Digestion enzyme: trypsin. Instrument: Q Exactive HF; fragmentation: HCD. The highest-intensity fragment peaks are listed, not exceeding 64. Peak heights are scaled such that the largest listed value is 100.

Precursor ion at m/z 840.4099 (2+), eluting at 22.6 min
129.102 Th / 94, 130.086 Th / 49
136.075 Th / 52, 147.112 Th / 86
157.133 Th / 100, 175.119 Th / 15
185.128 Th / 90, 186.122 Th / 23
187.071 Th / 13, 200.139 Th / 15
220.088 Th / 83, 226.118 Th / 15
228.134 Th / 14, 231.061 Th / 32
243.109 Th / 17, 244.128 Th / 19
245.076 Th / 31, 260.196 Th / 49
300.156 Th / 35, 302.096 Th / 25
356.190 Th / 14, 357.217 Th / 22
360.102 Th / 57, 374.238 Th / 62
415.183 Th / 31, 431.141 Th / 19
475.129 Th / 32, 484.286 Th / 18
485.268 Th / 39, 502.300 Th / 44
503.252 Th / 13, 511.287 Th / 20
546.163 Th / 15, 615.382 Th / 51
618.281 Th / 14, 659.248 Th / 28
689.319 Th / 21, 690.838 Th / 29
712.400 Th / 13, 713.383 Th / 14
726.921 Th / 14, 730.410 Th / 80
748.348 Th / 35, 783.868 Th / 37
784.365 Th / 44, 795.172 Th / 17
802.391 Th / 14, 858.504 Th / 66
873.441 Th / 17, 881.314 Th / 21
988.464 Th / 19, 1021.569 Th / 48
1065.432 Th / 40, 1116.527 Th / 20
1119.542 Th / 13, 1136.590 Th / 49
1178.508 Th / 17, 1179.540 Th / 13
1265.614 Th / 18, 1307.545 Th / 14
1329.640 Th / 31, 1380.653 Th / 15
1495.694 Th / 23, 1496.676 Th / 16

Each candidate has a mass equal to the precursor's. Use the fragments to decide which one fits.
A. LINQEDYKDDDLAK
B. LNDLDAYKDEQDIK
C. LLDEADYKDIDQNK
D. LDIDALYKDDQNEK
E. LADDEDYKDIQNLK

Pick E, LADDEDYKDIQNLK.

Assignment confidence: almost certain, 99%
Assigned peaks: 129.102 (y1-H2O); 130.086 (y1-NH3); 136.075 (imm Y); 147.112 (y1); 157.133 (a2); 185.128 (b2); 187.071 (int. AD); 200.139 (int. NL-CO); 228.134 (int. NL); 231.061 (int. DD); 243.109 (int. QN); 244.128 (int. KD); 245.076 (int. DE); 260.196 (y2); 300.156 (b3); 302.096 (int. ADD); 356.190 (int. IQN); 357.217 (y3-NH3); 360.102 (int. DDE); 374.238 (y3); 415.183 (b4); 431.141 (int. ADDE); 475.129 (int. DDED); 484.286 (y4-H2O); 485.268 (y4-NH3); 502.300 (y4); 511.287 (y8 2+); 615.382 (y5); 659.248 (b6); 690.838 (y11 2+); 712.400 (y6-H2O); 713.383 (y6-NH3); 730.410 (y6); 748.348 (y12 2+); 783.868 (y13 2+); 784.365 (y13 2+ isotope); 858.504 (y7); 1021.569 (y8); 1065.432 (b9); 1136.590 (y9); 1178.508 (b10); 1265.614 (y10); 1380.653 (y11); 1495.694 (y12)